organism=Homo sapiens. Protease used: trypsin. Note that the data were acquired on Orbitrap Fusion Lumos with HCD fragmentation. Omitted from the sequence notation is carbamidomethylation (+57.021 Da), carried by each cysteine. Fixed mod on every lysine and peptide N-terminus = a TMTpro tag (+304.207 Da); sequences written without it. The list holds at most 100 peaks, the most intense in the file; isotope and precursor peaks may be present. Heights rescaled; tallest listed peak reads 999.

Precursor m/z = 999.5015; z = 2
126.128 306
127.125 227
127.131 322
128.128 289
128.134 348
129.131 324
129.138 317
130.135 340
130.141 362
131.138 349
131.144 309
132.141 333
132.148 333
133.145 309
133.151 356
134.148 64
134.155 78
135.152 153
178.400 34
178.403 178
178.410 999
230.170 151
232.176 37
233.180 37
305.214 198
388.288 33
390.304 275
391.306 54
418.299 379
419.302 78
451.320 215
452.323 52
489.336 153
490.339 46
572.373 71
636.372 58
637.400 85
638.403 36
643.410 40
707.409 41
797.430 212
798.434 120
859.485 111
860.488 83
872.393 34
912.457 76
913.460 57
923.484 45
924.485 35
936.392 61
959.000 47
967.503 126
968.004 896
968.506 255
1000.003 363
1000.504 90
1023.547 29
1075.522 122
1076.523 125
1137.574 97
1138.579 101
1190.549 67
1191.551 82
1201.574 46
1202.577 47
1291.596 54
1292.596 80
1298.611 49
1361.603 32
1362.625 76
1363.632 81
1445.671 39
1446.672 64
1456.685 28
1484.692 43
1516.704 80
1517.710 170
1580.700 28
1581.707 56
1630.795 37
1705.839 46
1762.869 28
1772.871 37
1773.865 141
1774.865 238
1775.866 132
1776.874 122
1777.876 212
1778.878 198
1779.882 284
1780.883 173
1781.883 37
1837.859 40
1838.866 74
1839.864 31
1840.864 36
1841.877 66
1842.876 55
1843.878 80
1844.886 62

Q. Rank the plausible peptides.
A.
#1 IAM[+15.9949]ATDYDCWK	99%

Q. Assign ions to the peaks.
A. y1 451.320; y2 637.400; y3 797.430; y4 912.457; y5 1075.522; y6 1190.549; y7 1291.596; y8 1362.625; y10 1580.700; b1 418.299; b2 489.336; b3 636.372; b4 707.409; b6 923.484; b8 1201.574; b9 1361.603; y9-CH4SO 1445.671; y10-CH4SO 1516.704; b3-CH4SO 572.373; b4-CH4SO 643.410; b6-CH4SO 859.485; b8-CH4SO 1137.574; a1 390.304; precursor-CH4SO^2 967.503; intact tag 305.214; tag reporter 126.128; tag reporter 127.125; tag reporter 127.131; tag reporter 128.128; tag reporter 128.134; tag reporter 129.131; tag reporter 129.138; tag reporter 130.135; tag reporter 130.141; tag reporter 131.138; tag reporter 131.144; tag reporter 132.141; tag reporter 132.148; tag reporter 133.145; tag reporter 133.151; tag reporter 134.148; tag reporter 134.155; tag reporter 135.152; a1 isotope 391.306; b1 isotope 419.302; y1 isotope 452.323; b2 isotope 490.339; y2 isotope 638.403; y3 isotope 798.434; b6-CH4SO isotope 860.488; y4 isotope 913.460; b6 isotope 924.485; y5 isotope 1076.523; b8-CH4SO isotope 1138.579; y6 isotope 1191.551; b8 isotope 1202.577; y7 isotope 1292.596; y8 isotope 1363.632; y9-CH4SO isotope 1446.672

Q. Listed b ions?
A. b1, b2, b3, b4, b6, b8 and b9.